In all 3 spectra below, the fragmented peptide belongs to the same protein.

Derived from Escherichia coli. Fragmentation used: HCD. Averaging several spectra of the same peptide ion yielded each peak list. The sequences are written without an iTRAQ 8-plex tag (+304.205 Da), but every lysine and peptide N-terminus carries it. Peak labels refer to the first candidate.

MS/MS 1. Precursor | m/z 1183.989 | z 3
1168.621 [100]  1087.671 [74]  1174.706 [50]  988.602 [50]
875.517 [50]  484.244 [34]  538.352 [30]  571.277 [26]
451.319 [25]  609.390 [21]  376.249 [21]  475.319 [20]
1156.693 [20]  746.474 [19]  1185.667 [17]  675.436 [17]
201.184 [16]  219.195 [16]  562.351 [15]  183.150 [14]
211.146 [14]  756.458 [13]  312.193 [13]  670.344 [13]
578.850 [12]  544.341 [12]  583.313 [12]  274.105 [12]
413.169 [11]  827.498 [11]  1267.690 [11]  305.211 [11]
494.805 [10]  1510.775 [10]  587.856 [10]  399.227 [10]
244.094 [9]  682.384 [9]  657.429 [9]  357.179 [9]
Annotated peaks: y_1 +K at 451.319, y_2 +S at 538.352, y_3 +A at 609.390, y_4 +F at 756.458, y_5 +A at 827.498, y_8 +PDE at 1168.621, y_9 +V at 1267.690, y_11 +DQ at 1510.775, b_1 +A at 376.249, b_2 +V at 475.319, b_3 +S at 562.351, b_4 +I at 675.436, b_5 +A at 746.474, b_6 +E at 875.517, b_7 +L at 988.602, b_8 +V at 1087.671, b_9 +S at 1174.706, b_3-H2O at 544.341, b_4-H2O at 657.429, b_9-H2O at 1156.693, int(PI-CO) at 183.150, int(PI) at 211.146, int(DQ) at 244.094, int(TGD) at 274.105, int(PIT) at 312.193, int(LDQ) at 357.179, int(SPIT) at 399.227, int(PDEA) at 413.169, int(PITGD) at 484.244, int(PITGDV) at 583.313, intact tag at 305.211
Assignment: AVSIAELVSPITGDVVALDQVPDEAFASK
Confidence in the match: 0.99

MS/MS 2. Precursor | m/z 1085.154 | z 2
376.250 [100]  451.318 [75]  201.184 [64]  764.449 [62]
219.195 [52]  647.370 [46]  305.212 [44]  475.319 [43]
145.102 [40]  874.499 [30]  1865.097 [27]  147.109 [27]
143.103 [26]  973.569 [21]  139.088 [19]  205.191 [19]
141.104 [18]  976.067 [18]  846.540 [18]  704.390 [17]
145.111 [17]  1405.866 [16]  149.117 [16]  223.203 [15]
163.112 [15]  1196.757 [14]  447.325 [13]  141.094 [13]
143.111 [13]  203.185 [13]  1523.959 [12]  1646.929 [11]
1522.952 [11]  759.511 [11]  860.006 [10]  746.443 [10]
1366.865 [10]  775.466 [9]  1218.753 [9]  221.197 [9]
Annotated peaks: y_1 +K at 451.318, y_4 +PTD at 764.449, y_5 +K at 1196.757, y_7 +AV at 1366.865, y_9 +GV at 1522.952, b_1 +A at 376.250, b_2 +V at 475.319, b_4 +GD at 647.370, b_5 +G at 704.390, b_7 +VA at 874.499, b_8 +V at 973.569, b_9 +K at 1405.866, b_12 2+ +PTD at 860.006, y_4-H2O at 746.443, a_2 at 447.325, intact tag at 305.212, y_9 iso1 at 1523.959
Assignment: AVGDGVAVKPTDK
Confidence in the match: 0.99

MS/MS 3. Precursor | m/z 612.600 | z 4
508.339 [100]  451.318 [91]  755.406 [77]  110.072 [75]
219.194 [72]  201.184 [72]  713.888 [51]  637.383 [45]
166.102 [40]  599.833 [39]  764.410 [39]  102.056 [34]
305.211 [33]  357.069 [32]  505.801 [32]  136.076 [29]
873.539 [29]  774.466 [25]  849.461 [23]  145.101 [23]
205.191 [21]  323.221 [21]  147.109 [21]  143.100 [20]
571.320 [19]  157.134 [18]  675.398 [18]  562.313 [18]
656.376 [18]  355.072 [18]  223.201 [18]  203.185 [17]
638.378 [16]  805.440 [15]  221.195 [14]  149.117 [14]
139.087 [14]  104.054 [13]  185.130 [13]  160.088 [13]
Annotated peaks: y_1 +K at 451.318, y_2 +G at 508.339, y_3 +E at 637.383, b_3 +GAE at 562.313, b_4 +I at 675.398, b_5 +V at 774.466, b_6 +V at 873.539, b_7 2+ +H at 505.801, b_8 2+ +M at 571.320, b_9 2+ +G at 599.833, b_10 2+ +I at 656.376, b_11 2+ +D at 713.888, b_12 2+ +T at 764.410, b_14 2+ +VA at 849.461, b_12-H2O 2+ at 755.406, int(AL-CO) at 157.134, int(AL) at 185.130, immonium E at 102.056, immonium M at 104.054, immonium H at 110.072, intact tag at 305.211, y_3 iso1 at 638.378
Assignment: GAEIVVHMGIDTVALEGK
Confidence in the match: 0.99

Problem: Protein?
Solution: PTS system N-acetylglucosamine-specific EIICBA component (nagE, P09323).

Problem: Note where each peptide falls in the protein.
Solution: AVSIAELVSPITGDVVALDQVPDEAFASK (495-523), AVGDGVAVKPTDK (524-536), GAEIVVHMGIDTVALEGK (563-580).

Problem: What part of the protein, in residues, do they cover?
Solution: 60 of 648 residues; coverage 9%.